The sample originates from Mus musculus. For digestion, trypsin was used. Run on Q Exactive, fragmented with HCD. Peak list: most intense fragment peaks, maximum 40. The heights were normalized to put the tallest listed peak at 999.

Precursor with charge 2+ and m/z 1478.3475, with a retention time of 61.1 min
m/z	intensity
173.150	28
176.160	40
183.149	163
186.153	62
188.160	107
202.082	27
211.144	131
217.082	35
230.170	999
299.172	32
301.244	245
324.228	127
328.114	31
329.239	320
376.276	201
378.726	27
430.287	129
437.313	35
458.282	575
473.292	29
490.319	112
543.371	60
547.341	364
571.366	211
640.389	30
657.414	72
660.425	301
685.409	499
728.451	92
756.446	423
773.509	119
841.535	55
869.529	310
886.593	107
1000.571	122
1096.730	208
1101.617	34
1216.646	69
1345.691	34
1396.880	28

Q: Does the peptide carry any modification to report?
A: Yes, the peptide bears a TMT 6/10/11-plex tag on the N-terminus and a TMT 6/10/11-plex tag on K23.

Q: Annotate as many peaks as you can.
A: y1 +K[TMT6plex] 376.276 | y2 +N 490.319 | y3 +G 547.341 | y4 +L 660.425 | y5 +I 773.509 | y6 +L 886.593 | y8 +PI 1096.730 | y11 +SNV 1396.880 | b1 +[TMT6plex]-V 329.239 | b2 +E 458.282 | b3 +L 571.366 | b4 +N 685.409 | b5 +A 756.446 | b6 +L 869.529 | b7 +M 1000.571 | b8 +T 1101.617 | b9 +D 1216.646 | b10 +E 1345.691 | y2-NH3 473.292 | a1 301.244 | a2 430.287 | a3 543.371 | a4 657.414 | a5 728.451 | a6 841.535 | internal PI-CO 183.149 | internal SN 202.082 | internal PI 211.144 | internal TD 217.082 | internal LNA 299.172 | internal PIL 324.228 | internal PILI 437.313 | whole tag 230.170

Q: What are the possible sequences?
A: [TMT6plex]-VELNALMTDETISNVPILILGNK[TMT6plex]
Estimated probability: 99%

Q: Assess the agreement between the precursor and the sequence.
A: Theory gives m/z 1478.3457; the error is then +1.2 ppm.

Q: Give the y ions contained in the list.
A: y1, y2, y3, y4, y5, y6, y8 and y11.

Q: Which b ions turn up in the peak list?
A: b1, b2, b3, b4, b5, b6, b7, b8, b9 and b10.